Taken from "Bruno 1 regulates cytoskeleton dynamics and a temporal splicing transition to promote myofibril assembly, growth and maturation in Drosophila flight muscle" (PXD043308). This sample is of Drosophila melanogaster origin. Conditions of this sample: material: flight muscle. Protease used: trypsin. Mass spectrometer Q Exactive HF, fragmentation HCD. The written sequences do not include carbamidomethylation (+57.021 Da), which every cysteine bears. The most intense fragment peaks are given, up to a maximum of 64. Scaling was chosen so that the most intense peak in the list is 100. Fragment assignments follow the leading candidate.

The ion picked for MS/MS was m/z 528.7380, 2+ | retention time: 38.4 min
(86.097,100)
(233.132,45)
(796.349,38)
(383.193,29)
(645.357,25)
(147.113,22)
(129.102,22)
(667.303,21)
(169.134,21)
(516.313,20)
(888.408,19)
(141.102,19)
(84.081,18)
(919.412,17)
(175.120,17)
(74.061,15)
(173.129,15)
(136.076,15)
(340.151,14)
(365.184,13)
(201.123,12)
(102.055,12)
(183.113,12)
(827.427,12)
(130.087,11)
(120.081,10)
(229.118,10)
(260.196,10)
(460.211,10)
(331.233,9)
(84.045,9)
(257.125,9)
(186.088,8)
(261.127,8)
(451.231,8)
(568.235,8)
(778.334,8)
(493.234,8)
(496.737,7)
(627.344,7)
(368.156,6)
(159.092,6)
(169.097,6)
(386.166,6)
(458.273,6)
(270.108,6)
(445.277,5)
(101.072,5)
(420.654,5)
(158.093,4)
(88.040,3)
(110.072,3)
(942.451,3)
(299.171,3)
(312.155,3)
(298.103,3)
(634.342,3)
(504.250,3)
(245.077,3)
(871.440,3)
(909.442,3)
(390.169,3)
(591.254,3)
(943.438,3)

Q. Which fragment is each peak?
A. y1 at 175.120, y3 at 451.231, y5 at 667.303, y6 at 796.349, y7 at 909.442, b2 at 261.127, b3 at 390.169, y1-17 at 158.093, y6-18 at 778.334, a2 at 233.132, precursor-64^2 at 496.737, E-18 immonium at 84.045, L/I immonium at 86.097, E immonium at 102.055, F immonium at 120.081

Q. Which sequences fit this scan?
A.
1. M[Oxidation]IESEFER: 99%

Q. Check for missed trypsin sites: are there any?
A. There are none.